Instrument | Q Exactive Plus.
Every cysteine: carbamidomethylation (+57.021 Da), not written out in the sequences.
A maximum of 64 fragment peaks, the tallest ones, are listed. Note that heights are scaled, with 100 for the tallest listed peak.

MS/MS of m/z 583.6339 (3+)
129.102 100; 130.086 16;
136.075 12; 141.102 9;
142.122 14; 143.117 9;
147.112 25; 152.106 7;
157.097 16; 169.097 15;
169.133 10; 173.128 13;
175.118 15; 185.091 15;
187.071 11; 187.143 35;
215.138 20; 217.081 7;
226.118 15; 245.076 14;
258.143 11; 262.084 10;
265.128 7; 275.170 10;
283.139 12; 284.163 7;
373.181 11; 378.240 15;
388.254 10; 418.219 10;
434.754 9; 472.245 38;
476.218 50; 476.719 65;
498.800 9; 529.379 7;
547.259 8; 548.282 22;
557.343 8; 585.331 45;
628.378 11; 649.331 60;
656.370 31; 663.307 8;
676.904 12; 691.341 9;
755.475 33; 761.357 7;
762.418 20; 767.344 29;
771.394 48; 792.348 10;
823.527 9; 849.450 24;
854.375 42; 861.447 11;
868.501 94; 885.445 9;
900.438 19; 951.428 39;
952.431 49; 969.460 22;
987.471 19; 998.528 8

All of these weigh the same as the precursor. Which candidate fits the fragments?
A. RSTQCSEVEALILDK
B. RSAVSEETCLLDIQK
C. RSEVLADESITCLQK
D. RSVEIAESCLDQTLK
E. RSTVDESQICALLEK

C, which is RSEVLADESITCLQK.

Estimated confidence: 99%
Ions assigned: y1-H2O at 129.102, y1-NH3 at 130.086, y1 at 147.112, y2-NH3 at 258.143, y2 at 275.170, b5-H2O^2 at 284.163, b3 at 373.181, y3 at 388.254, b4 at 472.245, y9^2 at 547.259, y4 at 548.282, a5 at 557.343, b5 at 585.331, a6 at 628.378, y5 at 649.331, b6 at 656.370, y6 at 762.418, b7 at 771.394, y7 at 849.450, b8 at 900.438, b9-H2O at 969.460, b9 at 987.471